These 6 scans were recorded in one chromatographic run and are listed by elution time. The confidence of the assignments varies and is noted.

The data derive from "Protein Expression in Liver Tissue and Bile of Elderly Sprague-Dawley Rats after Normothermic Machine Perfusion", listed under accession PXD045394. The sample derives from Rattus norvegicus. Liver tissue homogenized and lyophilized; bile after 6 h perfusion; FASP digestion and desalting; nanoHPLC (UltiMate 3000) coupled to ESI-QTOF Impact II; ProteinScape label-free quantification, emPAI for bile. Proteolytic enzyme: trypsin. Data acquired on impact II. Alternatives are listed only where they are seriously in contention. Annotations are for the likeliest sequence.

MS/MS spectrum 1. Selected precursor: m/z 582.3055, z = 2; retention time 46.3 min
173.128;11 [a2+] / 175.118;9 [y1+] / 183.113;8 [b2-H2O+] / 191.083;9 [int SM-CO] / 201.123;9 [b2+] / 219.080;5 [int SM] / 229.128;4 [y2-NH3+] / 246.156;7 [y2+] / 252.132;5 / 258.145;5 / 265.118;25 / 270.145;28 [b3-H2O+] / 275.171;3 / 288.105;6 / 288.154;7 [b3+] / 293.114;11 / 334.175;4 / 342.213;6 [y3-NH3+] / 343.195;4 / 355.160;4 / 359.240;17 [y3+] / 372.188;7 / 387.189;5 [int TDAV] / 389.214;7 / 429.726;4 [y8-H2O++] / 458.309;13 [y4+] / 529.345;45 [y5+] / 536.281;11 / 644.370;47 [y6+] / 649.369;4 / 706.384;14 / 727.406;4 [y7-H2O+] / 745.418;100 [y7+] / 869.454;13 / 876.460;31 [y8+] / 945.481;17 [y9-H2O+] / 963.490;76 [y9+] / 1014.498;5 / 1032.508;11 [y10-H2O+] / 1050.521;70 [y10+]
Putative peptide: LSSMTDAVLAR 99%
Formula: C48H86N14O17S | Share of listed intensity explained: 81% | Specificity: one end was not made by the enzyme | Residues the ladder does not order: none

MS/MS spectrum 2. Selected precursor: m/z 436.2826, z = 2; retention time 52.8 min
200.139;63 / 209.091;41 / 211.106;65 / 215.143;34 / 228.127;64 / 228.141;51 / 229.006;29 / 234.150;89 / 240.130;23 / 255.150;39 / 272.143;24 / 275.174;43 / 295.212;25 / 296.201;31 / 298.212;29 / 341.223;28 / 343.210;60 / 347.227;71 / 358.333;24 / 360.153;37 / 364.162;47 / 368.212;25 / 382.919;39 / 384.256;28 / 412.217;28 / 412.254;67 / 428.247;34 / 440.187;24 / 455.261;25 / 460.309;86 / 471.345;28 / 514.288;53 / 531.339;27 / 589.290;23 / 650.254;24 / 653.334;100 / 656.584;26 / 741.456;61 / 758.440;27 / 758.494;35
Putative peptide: unknown

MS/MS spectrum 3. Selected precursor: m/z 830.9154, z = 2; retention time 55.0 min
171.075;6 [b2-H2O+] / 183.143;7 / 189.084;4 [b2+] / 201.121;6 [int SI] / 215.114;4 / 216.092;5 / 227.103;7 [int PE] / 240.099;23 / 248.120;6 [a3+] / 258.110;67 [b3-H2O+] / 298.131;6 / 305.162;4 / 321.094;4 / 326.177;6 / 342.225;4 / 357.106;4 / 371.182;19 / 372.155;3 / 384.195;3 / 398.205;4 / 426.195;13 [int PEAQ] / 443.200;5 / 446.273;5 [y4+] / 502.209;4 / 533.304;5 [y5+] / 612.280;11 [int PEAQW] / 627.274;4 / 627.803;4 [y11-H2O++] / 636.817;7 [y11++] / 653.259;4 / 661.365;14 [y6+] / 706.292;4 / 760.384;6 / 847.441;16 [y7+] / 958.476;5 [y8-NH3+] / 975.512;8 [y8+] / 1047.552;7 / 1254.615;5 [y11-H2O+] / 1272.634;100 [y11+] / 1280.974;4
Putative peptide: STSIPEAQWQSSLAR 99%
Formula: C71H113N21O25 | Share of listed intensity explained: 68% | Specificity: one end was not made by the enzyme | Residues the ladder does not order: S1-T2, S3-I4, P5-A7, S12-R15

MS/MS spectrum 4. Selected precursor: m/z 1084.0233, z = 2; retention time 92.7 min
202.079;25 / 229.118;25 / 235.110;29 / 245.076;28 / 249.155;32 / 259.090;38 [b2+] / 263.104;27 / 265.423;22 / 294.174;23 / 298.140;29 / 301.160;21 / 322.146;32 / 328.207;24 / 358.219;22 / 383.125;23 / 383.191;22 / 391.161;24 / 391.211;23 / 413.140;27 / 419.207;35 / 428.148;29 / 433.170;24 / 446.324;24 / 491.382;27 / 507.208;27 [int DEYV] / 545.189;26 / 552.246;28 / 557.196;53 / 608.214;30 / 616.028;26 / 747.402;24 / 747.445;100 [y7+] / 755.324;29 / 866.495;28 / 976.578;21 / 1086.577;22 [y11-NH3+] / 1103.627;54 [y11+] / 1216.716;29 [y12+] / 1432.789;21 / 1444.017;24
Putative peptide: EEADEYVDIGALN(deam)GVFVLGR 35%

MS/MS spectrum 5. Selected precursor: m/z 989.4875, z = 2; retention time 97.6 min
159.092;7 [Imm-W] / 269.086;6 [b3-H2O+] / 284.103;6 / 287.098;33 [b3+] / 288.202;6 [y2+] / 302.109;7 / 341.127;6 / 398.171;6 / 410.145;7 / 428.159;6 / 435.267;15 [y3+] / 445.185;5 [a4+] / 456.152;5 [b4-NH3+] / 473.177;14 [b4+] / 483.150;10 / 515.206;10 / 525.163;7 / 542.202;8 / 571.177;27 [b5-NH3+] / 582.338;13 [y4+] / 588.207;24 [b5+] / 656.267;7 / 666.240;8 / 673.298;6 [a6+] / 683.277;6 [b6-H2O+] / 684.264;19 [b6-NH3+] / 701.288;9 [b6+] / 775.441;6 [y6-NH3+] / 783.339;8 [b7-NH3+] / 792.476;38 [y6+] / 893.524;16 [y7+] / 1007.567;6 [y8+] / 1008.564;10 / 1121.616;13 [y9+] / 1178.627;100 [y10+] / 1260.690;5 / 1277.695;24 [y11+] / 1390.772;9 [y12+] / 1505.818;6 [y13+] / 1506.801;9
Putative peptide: DGNWDLVGNNTPIFFIR 99%
Formula: C91H132N24O26 | Share of listed intensity explained: 79% | Specificity: one end was not made by the enzyme | Residues the ladder does not order: D1-N3, P12-I13, I16-R17

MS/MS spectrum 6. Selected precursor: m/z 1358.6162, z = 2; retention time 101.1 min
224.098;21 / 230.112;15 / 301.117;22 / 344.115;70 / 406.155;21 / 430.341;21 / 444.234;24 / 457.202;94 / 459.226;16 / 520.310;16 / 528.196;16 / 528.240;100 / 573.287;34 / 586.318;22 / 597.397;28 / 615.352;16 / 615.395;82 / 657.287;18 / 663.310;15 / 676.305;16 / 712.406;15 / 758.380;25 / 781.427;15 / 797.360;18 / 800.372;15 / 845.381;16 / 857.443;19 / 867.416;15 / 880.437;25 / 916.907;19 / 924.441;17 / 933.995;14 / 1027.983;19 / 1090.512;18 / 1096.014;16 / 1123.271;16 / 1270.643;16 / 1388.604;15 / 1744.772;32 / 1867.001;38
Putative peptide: none found